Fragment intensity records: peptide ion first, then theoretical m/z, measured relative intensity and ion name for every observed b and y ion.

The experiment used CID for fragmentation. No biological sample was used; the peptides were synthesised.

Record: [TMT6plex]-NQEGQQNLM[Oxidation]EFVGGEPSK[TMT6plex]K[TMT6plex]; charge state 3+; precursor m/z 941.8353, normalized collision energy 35
376.2757 [91] y1, 459.3128 [545] y4^2, 552.3448 [91] y6^2, 580.8556 [272] y7^2,
601.3143 [182] b3, 630.3898 [91] y8^2, 703.9240 [182] y9^2, 768.4453 [91] y10^2,
786.3943 [182] b5, 914.4529 [999] b6, 917.6184 [545] y4, 1028.4958 [182] b7,
1103.6825 [182] y6, 1112.0958 [91] y16^2, 1141.5800 [363] b8, 1160.7040 [545] y7,
1224.6151 [91] b18^2, 1259.7723 [182] y8, 1288.6154 [91] b9, 1417.6580 [91] b10,
1663.7947 [91] b12, 1906.8802 [91] b15

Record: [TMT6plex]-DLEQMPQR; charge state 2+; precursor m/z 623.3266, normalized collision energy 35
175.1190 [20] y1, 303.1775 [10] y2, 345.1971 [450] b1, 400.2303 [270] y3,
458.2812 [160] b2, 531.2708 [160] y4, 587.3238 [639] b3, 659.3293 [559] y5,
715.3824 [609] b4, 788.3719 [200] y6, 846.4229 [999] b5, 901.4560 [529] y7,
943.4756 [30] b6, 1071.5342 [230] b7

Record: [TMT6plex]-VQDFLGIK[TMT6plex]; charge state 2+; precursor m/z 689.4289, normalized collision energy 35
329.2386 [170] b1, 330.2363 [10] y4^2, 376.2757 [250] y1, 457.2972 [110] b2,
489.3598 [60] y2, 546.3813 [350] y3, 572.3242 [999] b3, 659.4653 [170] y4,
719.3926 [190] b4, 806.5338 [969] y5, 832.4766 [220] b5, 889.4981 [200] b6,
921.5607 [170] y6, 1002.5822 [210] b7, 1049.6193 [290] y7

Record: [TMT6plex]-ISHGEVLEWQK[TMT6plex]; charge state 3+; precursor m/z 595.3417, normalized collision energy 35
252.6708 [10] y2^2, 312.6870 [10] b4^2, 345.7104 [100] y3^2, 376.2757 [350] y1,
377.2083 [270] b5^2, 410.2318 [10] y4^2, 426.7425 [380] b6^2, 430.2863 [10] b2,
466.7738 [30] y5^2, 483.2845 [200] b7^2, 504.3343 [390] y2, 516.3080 [10] y6^2,
547.8058 [999] b8^2, 567.3452 [50] b3, 580.8293 [50] y7^2, 624.3667 [10] b4,
640.8455 [370] b9^2, 690.4136 [400] y3, 704.8748 [370] b10^2, 721.3855 [10] y10^2,
753.4092 [40] b5, 819.4562 [160] y4, 852.4777 [70] b6, 932.5403 [60] y5,
965.5618 [50] b7, 1031.6086 [10] y6, 1094.6044 [100] b8

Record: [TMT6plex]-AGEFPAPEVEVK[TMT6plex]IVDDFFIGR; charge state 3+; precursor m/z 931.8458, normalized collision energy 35
301.2073 [20] b1, 358.2288 [30] b2, 377.6978 [20] y6^2, 487.2714 [200] b3,
492.2929 [10] y4, 634.3398 [200] b4, 639.3613 [599] y5, 719.9164 [70] y10^2,
731.3926 [30] b5, 754.3882 [500] y6, 769.4506 [180] y11^2, 802.4297 [190] b6,
833.9719 [50] y12^2, 856.9848 [160] b12^2, 869.4152 [70] y7, 883.5061 [330] y13^2,
899.4824 [579] b7, 913.5269 [290] b13^2, 948.0274 [20] y14^2, 963.0610 [80] b14^2,
968.4836 [90] y8, 996.5538 [160] y15^2, 1020.5745 [999] b15^2, 1028.5250 [110] b8,
1032.0724 [20] y16^2, 1078.0880 [879] b16^2, 1080.5988 [410] y17^2, 1081.5676 [190] y9,
1127.5934 [60] b9, 1151.6222 [90] b17^2, 1154.1329 [250] y18^2, 1218.6543 [30] y19^2,
1225.1564 [70] b18^2, 1247.1650 [140] y20^2, 1256.6360 [80] b10, 1281.6985 [90] b19^2,
1310.2092 [170] b20^2, 1355.7045 [20] b11, 1438.8256 [40] y10, 1537.8939 [20] y11,
1666.9365 [10] y12, 1992.1003 [10] y15

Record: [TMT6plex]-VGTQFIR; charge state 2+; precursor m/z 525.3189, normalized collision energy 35
175.1190 [330] y1, 288.2030 [50] y2, 329.2386 [230] b1, 386.2601 [50] b2,
435.2714 [50] y3, 487.3078 [80] b3, 563.3300 [40] y4, 615.3663 [589] b4,
664.3777 [60] y5, 721.3992 [679] y6, 762.4348 [999] b5, 875.5188 [639] b6

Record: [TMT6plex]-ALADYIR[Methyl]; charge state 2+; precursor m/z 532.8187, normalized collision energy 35
189.1346 [120] y1, 301.2073 [70] b1, 302.2187 [20] y2, 414.2914 [60] b2,
465.2820 [929] y3, 485.3285 [60] b3, 580.3090 [30] y4, 600.3555 [999] b4,
651.3461 [60] y5, 763.4188 [320] b5, 764.4301 [180] y6, 876.5028 [270] b6

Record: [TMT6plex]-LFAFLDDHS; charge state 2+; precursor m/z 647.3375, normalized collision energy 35
237.0850 [20] y4^2, 243.1088 [380] y2, 343.2543 [260] b1, 358.1357 [599] y3,
473.1627 [200] y4, 490.3227 [190] b2, 561.3598 [350] b3, 586.2467 [360] y5,
708.4282 [480] b4, 733.3151 [70] y6, 804.3522 [50] y7, 821.5123 [290] b5,
936.5392 [999] b6, 951.4207 [80] y8, 1051.5662 [939] b7